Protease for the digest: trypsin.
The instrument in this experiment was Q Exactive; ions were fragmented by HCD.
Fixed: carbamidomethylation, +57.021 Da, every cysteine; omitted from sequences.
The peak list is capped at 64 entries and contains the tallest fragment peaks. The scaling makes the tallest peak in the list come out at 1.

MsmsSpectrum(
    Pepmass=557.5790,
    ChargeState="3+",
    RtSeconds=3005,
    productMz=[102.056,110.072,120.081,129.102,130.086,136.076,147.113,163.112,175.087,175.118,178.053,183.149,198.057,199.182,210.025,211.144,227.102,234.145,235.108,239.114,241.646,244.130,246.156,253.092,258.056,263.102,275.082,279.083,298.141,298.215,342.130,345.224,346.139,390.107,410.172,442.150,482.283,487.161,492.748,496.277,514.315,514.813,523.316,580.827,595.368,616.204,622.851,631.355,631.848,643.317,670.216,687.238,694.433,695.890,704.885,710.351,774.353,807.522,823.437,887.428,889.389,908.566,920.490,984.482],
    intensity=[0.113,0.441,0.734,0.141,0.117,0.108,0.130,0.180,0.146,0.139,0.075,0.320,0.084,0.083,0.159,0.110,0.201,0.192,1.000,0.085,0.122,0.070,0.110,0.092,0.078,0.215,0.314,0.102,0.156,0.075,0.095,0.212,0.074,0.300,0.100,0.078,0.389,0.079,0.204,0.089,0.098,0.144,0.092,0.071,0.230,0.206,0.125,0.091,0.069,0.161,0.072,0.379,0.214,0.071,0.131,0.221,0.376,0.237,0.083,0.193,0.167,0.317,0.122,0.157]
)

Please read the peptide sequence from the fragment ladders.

The uncharged mass of the precursor at m/z 557.5790 (3+) is 1669.715 Da.

The y ladder begins at 19.018 (water plus a proton) and is read from the C-terminus:
y1 147.113: +128.095 = K
y2 234.145: +87.032 = S
y4 496.277: +262.132 = a gap that fits V + Y (order open)
y5 643.317: +147.040 = M(+15.99)
y6 774.353: +131.036 = M
y7 887.428: +113.075 = L/I
y8 984.482: +97.054 = P
From the final y ion to the full peptide (MH+): 686.24 = a stretch of undetermined residues

b series, read from the N-terminus, beginning at a proton (1.007):
b2 275.082: +274.075 = a gap that fits C(+57.02) + N (order open)
b3 390.107: +115.025 = D
b4 487.161: +97.054 = P
b5 616.204: +129.043 = E
b6 687.238: +71.034 = A

Putting the steps together: (274.075 Da)DPEAPLMM(+15.99)(262.132 Da)SK. This is not a full sequence. Read L as L or I.

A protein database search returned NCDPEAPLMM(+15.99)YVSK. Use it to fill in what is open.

NC(+57.02) weighs 274.074, for the gap of 274.075.
YV weighs 262.132, for the gap of 262.132.
Total: 1669.715 Da calculated, 1669.715 Da from the precursor.

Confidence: 95%
Marked peaks:
102.056: imm E
129.102: y1-H2O+
130.086: y1-NH3+
136.076: imm Y
147.113: y1+
234.145: y2+
258.056: b2-NH3+
275.082: b2+
298.141: int(PEA)
342.130: int(DPE)
390.107: b3+
410.172: int(M(+15.99)YV)
442.150: int(MM(+15.99)Y)
487.161: b4+
492.748: y8++
496.277: y4+
616.204: b5+
643.317: y5+
670.216: b6-NH3+
687.238: b6+
710.351: y6-CH4SO+
774.353: y6+
823.437: y7-CH4SO+
887.428: y7+
920.490: y8-CH4SO+
984.482: y8+